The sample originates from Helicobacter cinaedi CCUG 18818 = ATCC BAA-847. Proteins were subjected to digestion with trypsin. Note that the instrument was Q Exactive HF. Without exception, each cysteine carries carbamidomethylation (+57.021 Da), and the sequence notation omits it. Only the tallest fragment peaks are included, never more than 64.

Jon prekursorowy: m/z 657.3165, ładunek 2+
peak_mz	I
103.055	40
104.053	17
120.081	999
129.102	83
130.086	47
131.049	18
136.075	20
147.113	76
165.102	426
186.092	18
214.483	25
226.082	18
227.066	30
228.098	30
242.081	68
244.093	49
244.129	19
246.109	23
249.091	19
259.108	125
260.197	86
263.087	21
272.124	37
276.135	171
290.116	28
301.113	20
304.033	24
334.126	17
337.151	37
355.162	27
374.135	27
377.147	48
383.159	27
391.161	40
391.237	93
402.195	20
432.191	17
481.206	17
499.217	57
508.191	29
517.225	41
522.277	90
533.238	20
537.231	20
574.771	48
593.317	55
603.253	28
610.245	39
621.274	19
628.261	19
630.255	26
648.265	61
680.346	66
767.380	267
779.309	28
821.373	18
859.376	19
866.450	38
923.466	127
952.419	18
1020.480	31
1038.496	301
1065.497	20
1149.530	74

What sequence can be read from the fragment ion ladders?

Converting the precursor at m/z 657.3165 (2+) to neutral mass gives 1312.618 Da.

Beginning at water plus a proton (19.018), read the y ions from the C-terminus:
y1 147.113: +128.095 = K
y2 260.197: +113.084 = L/I
y3 391.237: +131.040 = M
y4 522.277: +131.040 = M
y5 593.317: +71.040 = A
y6 680.346: +87.029 = S
y7 767.380: +87.034 = S
y8 866.450: +99.070 = V
y9 923.466: +57.016 = G
y10 1038.496: +115.030 = D
Gap from the last y ion to MH+: 275.13 = a gap that may be F + Q, or K + M(+15.99) (this step gives no order)

b-ion series, N-terminus onward, starting at 1.007 (a proton):
b2 276.135: +275.128 = a gap that may be F + Q, or K + M(+15.99) (this step gives no order)
b3 391.161: +115.026 = D

The steps fix [275.128 Da]DGVSSAMMLK, where a mass stands for residues that they leave open. I and L are not distinguished.

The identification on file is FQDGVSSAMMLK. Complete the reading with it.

Gap 275.128 -> FQ (275.127)
Whole peptide: calculated 1312.616 Da, measured 1312.618.

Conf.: confident
Fragment matches: 104.053 is Imm-M; 120.081 is Imm-F; 129.102 is y(1)-H2O; 130.086 is y(1)-NH3; 147.113 is y(1); 228.098 is int. SSA-H2O; 244.093 is int. QD; 244.129 is int. GVS; 246.109 is int. SSA; 259.108 is b(2)-NH3; 260.197 is y(2); 263.087 is int. MM; 272.124 is int. DGV; 276.135 is b(2); 290.116 is int. SAM; 301.113 is int. QDG; 334.126 is int. AMM; 374.135 is b(3)-NH3; 377.147 is int. SSAM; 391.161 is b(3); 391.237 is y(3); 522.277 is y(4); 574.771 is y(11)-H2O++; 593.317 is y(5); 680.346 is y(6); 767.380 is y(7); 866.450 is y(8); 923.466 is y(9); 1020.480 is y(10)-H2O; 1038.496 is y(10); 1149.530 is y(11)-NH3